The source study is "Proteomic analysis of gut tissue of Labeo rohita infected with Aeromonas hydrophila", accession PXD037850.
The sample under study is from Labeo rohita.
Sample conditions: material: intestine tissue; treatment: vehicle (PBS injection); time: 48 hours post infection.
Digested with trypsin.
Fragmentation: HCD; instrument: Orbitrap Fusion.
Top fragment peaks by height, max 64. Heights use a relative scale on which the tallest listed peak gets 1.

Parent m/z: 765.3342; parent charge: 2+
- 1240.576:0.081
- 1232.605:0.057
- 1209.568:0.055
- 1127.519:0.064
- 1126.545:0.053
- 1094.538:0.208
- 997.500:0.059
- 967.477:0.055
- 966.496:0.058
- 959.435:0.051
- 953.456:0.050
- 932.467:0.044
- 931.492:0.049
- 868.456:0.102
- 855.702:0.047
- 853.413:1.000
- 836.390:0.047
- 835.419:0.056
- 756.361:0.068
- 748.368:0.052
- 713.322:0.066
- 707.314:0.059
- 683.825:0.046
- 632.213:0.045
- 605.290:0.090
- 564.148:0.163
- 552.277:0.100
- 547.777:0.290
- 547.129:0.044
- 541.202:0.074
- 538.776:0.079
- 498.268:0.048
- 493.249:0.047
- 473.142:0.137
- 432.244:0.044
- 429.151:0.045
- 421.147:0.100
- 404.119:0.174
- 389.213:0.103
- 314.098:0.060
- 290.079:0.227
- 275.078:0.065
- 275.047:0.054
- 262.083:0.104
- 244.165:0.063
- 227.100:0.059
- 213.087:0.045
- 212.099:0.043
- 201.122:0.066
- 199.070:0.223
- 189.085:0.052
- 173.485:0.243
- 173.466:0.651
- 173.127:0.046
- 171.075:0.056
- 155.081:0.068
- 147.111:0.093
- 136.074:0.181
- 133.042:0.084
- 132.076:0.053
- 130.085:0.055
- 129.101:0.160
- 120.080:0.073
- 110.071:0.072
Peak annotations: y(1) 147.111, y(4) 389.213, y(5) 552.277, y(7) 756.361, y(8) 853.413, y(9) 966.496, y(10) 1126.545, y(11) 1240.576, b(2) 290.079, b(3) 404.119, b(4) 564.148, y(1)-H2O 129.101, y(1)-NH3 130.085, y(2)-NH3 201.122, y(8)-NH3 836.390, b(4)-NH3 547.129, a(1) 133.042, a(2) 262.083, internal-PG 155.081, internal-NC(+57.02) 275.078, imm(F) 120.080, imm(Y) 136.074
Peptide: C(+57.02)ENC(+57.02)LPGFYGNAK (90%)
PTMs: carbamidomethylation on C1 and carbamidomethylation on C4
Chemical formula: C65H96N18O21S2
Calculated monoisotopic mass: 1528.6439 Da
Precursor mass error: +6.5 ppm
Share of listed intensity explained: 44%
Taxon: Labeo rohita
Measured neutral mass: 1528.654 Da
Order taken from the database: C1-E2, G7-F8, G10-A12